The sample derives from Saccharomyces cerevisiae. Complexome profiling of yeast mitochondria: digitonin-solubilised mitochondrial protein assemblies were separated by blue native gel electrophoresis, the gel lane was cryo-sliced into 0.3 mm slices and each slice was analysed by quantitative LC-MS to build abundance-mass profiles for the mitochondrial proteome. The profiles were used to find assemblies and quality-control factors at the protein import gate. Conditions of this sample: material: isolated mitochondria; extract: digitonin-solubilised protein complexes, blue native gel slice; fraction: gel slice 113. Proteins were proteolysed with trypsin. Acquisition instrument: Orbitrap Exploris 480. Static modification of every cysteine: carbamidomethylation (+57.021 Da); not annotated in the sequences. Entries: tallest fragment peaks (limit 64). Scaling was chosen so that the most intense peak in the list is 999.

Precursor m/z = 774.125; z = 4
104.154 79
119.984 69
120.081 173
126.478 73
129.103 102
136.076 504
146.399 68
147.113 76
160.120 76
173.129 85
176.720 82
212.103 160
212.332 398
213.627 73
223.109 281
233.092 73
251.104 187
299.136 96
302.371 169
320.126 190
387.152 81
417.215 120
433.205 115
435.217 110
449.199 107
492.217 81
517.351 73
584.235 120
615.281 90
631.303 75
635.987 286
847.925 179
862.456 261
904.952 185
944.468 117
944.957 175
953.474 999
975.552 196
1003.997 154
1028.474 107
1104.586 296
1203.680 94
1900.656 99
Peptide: YSSLFSVDSTTPNSSSETVELSEENKKK
How sure: 0.90
Runners-up: -
Matched intensity: 70% | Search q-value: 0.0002
Labelled peaks:
immonium F	120.081
y1-H2O	129.103
immonium Y	136.076
y1	147.113
int(PN)	212.103
a2	223.109
b2-H2O	233.092
b2	251.104
int(PNS)	299.136
b3-H2O	320.126
b4-H2O	433.205
y4	517.351
y17+++	635.987
y15++	847.925
y7	862.456
y16++	904.952
y17-H2O++	944.468
y17-NH3++	944.957
y17++	953.474
y8	975.552
y18++	1003.997
y9	1104.586
y10	1203.680